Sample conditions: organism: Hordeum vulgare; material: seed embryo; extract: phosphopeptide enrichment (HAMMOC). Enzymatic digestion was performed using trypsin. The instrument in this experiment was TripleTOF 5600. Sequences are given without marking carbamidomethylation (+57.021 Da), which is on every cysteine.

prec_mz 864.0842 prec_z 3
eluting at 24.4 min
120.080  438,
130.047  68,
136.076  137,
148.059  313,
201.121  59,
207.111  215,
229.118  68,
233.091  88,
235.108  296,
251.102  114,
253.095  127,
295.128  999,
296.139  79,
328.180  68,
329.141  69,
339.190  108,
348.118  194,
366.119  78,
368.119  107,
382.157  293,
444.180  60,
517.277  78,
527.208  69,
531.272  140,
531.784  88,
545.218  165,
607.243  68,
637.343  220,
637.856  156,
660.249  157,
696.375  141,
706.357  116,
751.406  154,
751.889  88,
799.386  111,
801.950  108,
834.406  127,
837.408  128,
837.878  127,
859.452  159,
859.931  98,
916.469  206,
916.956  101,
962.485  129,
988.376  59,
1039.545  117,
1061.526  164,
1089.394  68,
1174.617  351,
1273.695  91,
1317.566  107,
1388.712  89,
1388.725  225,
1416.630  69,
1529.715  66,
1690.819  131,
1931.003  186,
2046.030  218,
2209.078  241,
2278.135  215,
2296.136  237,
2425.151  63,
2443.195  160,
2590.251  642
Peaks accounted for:
  148.059 y1
  295.128 y2
  382.157 y3
  545.218 y4
  660.249 y5
  988.376 y9
  1317.566 y12
  1416.630 y13
  1529.715 y14
  253.095 b2
  368.119 b3
  706.357 b6
  834.406 b7
  962.485 b8
  1061.526 b9
  531.272 b9^2
  1174.617 b10
  1273.695 b11
  637.343 b11^2
  1388.712 b12
  751.406 b13^2
  859.452 b15^2
  916.469 b17^2
  1931.003 b18
  2046.030 b19
  2209.078 b20
  2296.136 b21
  2443.195 b22
  527.208 y4-H2O
  2278.135 b21-H2O
  2425.151 b22-H2O
  207.111 internal SF-CO
  229.118 internal DL
  233.091 internal YS-H2O
  235.108 internal SF
  251.102 internal YS
  120.080 imm(F)
  136.076 imm(Y)
First choice: DHDKPIQQVIVDLTDGGVDYSFE
Estimated confidence: low
Close rivals: DHDKPIQQVLVDLTDGGVDYSFE (low)
Mass alone cannot separate the I and L versions.